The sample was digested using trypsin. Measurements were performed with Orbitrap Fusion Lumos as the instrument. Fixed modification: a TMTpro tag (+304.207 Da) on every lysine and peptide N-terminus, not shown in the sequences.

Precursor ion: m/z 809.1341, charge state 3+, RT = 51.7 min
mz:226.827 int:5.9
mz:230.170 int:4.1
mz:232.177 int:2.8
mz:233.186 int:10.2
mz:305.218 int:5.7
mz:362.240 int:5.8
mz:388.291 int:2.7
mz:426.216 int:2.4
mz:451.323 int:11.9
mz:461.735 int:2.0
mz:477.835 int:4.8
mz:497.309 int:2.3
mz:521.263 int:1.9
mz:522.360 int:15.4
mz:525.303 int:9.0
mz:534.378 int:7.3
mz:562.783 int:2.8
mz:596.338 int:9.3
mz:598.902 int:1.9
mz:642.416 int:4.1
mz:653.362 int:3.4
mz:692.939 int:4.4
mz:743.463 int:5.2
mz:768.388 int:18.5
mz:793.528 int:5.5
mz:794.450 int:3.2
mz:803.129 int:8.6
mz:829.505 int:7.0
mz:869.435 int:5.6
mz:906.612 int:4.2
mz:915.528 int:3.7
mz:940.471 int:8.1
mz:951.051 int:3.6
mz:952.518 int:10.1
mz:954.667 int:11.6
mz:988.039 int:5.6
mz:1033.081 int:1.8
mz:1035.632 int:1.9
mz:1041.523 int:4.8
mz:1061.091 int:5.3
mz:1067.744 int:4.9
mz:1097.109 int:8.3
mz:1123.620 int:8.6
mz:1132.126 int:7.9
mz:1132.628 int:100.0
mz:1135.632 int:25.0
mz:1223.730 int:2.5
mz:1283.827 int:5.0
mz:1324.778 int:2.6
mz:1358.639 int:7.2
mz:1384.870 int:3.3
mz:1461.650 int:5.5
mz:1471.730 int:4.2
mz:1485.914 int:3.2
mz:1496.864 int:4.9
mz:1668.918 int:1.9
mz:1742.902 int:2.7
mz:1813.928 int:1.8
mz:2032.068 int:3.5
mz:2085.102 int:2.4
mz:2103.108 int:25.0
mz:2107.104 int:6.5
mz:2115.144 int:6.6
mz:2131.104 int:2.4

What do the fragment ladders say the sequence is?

The precursor, m/z 809.1341 with charge state 3+, has neutral mass 2424.380 Da.

y ladder from the C-terminus, baseline water + proton = 19.018:
y1 451.323: +432.305 = K(+304.21)
y2 522.360: +71.037 = A
y3 954.667: +432.307 = K(+304.21)
y4 1067.744: +113.077 = L/I
y6 1283.827: +216.083 = a gap that fits C + L/I, or D + T, or E + S (order open)
y7 1384.870: +101.043 = T
y8 1485.914: +101.044 = T
What is left from the last y ion to MH+: 939.47 = residues not identified by this step

Starting from a proton (1.007), the b series reads from the N-terminus:
b1 362.240: +361.233 = G with the terminal +304.21
b2 525.303: +163.063 = Y
b3 596.338: +71.035 = A
b4 653.362: +57.024 = G
b5 768.388: +115.026 = D
b6 869.435: +101.047 = T
b7 940.471: +71.036 = A
b8 1041.523: +101.052 = T
b 1358.639: +317.116 = a gap that fits M + W (order open)
b 1471.730: +113.091 = L/I
End of the b ladder to MH+ - H2O: 935.65 = residues not identified by this step

Combined: GYAGDTATT[216.083 Da]LKAK. These steps give only the mass of each gap. Read L as L or I.

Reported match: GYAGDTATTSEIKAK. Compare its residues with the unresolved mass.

- SE: calculated 216.075, observed 216.083
The whole peptide comes to 2424.368 Da, against 2424.380 measured.

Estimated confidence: 90%
Identified fragments: 768.388 -> b5; 522.360 -> y2; 451.323 -> y1; 954.667 -> y3; 952.518 -> b13++; 596.338 -> b3; 525.303 -> b2; 803.129 -> precursor-H2O+++; 940.471 -> b7; 534.378 -> y4++; 1358.639 -> b11; 829.505 -> y10++; 362.240 -> b1; 305.218 -> tag ion; 988.039 -> b14++; 869.435 -> b6; 743.463 -> y8++; 1283.827 -> y6; 1067.744 -> y4; 477.835 -> y3++; 1041.523 -> b8; 692.939 -> y7++; 1471.730 -> b12; 642.416 -> y6++; 915.528 -> y12++; 951.051 -> y13++; 653.362 -> b4; 1384.870 -> y7; 1485.914 -> y8; 497.309 -> a2; 598.902 -> y5++